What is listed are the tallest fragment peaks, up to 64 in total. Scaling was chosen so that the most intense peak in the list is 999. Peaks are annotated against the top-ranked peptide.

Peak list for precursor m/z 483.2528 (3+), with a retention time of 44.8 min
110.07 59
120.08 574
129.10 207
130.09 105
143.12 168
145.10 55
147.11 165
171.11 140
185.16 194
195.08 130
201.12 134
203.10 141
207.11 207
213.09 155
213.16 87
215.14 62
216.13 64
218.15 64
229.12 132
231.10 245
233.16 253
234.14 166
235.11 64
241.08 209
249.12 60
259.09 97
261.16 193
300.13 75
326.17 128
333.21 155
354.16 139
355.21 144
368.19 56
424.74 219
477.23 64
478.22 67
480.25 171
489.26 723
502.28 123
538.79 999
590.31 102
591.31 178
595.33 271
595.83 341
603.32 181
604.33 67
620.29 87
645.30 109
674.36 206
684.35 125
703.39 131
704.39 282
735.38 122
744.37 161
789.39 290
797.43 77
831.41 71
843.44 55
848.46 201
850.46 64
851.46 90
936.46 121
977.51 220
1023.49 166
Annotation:
147.11  y(1)
234.14  y(2)
333.21  y(3)
604.33  y(5)
735.38  y(6)
368.19  y(6)^2
848.46  y(7)
424.74  y(7)^2
977.51  y(8)
489.26  y(8)^2
538.79  y(9)^2
595.33  y(10)^2
259.09  b(2)
129.10  y(1)-H2O
130.09  y(1)-NH3
216.13  y(2)-H2O
480.25  y(8)-H2O^2
241.08  b(2)-H2O
354.16  b(3)-H2O
231.10  a(2)
185.16  int IV-CO
201.12  int VE-CO
213.16  int IV
229.12  int VE
595.83  y(10)^2 isotope
ID: EEIVELMRDVSK
Certainty: high, 99%
Also possible: n/a
Modifications: none
Precursor error: -1.6 ppm
Matched intensity: 50%
Bonds covered: 9 of 11
Protein: Caspase-3 (CASP3, P42574)
Neutral mass: 1446.737 Da

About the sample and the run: Sample: Homo sapiens. The enzyme used for digestion was trypsin. Note that fragmentation was by HCD.